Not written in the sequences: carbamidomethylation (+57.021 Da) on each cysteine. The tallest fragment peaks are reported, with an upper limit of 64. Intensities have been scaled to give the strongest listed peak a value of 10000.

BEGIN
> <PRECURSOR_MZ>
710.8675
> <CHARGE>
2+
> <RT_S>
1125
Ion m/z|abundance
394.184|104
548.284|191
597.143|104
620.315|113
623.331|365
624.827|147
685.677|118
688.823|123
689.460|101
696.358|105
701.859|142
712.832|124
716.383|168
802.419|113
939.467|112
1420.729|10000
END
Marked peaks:
- 1420.729: precursor
- 623.331: y13-NH3++
- 548.284: y6
- 701.859: precursor-H2O++
- 802.419: b8
Top candidate: SAPARFTAAGASTGR (tentative, 60%); or something unlisted (tentative, 40%)
Precursor neutral mass: 1419.720 Da

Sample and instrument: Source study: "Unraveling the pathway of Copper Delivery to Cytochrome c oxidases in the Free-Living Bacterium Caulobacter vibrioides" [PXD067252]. Source organism: Caulobacter vibrioides NA1000. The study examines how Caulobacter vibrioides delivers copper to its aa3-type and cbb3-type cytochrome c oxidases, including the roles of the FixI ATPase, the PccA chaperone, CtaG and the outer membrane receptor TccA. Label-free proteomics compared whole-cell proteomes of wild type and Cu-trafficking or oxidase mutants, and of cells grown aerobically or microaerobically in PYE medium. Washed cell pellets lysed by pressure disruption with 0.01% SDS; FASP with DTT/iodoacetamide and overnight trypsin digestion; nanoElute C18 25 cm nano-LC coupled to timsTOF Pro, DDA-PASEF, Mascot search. Sample conditions: strain: NA1000; material: whole cells. Digestion enzyme: trypsin. Run on timsTOF Pro.